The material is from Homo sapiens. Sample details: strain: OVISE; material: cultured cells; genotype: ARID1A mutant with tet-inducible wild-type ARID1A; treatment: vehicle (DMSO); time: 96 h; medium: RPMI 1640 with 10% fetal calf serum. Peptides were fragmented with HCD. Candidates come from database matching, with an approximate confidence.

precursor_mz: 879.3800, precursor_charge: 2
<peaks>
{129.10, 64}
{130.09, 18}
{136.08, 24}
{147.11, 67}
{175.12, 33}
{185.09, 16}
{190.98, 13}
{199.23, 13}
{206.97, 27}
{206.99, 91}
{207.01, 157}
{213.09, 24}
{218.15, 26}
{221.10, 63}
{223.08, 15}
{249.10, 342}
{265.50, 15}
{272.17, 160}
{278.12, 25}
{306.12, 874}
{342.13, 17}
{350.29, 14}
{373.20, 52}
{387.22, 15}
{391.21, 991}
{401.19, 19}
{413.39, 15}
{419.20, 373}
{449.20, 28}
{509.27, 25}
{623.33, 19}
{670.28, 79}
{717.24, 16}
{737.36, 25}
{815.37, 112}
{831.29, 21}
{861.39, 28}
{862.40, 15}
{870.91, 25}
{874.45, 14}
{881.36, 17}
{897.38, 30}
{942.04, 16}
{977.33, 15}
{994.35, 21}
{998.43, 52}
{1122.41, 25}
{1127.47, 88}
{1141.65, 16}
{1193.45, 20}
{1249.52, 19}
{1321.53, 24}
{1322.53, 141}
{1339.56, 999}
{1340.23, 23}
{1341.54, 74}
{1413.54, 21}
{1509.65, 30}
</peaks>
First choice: [Gln->pyro-Glu]-QHGIPDETC[Carbamidomethyl]NNYQAK - firm, 99%
Chemical formula: C73H108N22O27S | Calculated mass: 1756.7475 Da | Precursor error: -1.2 ppm | Share of listed intensity explained: 80% | From protein: Cathepsin Z (CTSZ, Q9UBR2) | Protein positions: 146-160 | Taxon: Homo sapiens
Peak annotations: y1-H2O = 129.10, y1-NH3 = 130.09, imm(Y) = 136.08, y1 = 147.11, PD-CO internal = 185.09, PD internal = 213.09, y2 = 218.15, a2 = 221.10, b2 = 249.10, a3 = 278.12, b3 = 306.12, PDE internal = 342.13, a4 = 391.21, b4-H2O = 401.19, b4 = 419.20, y7²⁺ = 449.20, y4 = 509.27, y11²⁺ = 670.28, y6 = 737.36, b8 = 861.39, y7 = 897.38, y8 = 998.43, y9 = 1127.47, y11-H2O = 1321.53, y11-NH3 = 1322.53, y11 = 1339.56, y13 = 1509.65